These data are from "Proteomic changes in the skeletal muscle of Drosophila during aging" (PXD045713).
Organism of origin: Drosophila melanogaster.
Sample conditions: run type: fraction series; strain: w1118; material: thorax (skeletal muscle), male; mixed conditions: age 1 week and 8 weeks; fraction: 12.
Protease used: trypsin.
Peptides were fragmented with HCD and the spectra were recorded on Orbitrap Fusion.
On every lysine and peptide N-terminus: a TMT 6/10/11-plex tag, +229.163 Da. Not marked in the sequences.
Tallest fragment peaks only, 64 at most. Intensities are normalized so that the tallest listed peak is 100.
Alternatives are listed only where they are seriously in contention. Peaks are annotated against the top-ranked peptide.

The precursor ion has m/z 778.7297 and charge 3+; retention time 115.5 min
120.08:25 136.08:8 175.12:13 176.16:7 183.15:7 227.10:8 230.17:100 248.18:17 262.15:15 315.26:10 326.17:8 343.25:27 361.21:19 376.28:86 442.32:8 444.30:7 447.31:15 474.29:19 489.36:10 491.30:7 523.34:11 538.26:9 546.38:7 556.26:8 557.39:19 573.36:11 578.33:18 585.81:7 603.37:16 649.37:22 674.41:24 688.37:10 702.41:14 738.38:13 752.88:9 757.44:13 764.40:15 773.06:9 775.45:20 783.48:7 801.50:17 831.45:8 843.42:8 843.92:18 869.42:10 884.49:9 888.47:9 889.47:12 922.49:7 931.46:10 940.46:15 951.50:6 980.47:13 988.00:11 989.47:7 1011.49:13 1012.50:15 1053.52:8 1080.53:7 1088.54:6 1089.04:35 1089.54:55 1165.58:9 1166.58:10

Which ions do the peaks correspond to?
{"175.12": "y1", "262.15": "y2", "538.26": "y4", "738.38": "y6", "869.42": "y7", "940.46": "y8", "1011.49": "y9", "343.25": "b1", "603.37": "b3", "674.41": "b4", "775.45": "b5", "922.49": "b6", "757.44": "b5-H2O", "315.26": "a1", "120.08": "immonium F", "136.08": "immonium Y", "230.17": "intact tag", "1012.50": "y9 M+1"}

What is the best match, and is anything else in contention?
LPYATM(+15.99)GSGSLAAMTVFESR
Estimated probability: 99%

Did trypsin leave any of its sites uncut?
Zero missed sites.

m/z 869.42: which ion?
m/z 869.42 = y7; the last 7 residues (MTVFESR), charge 1+.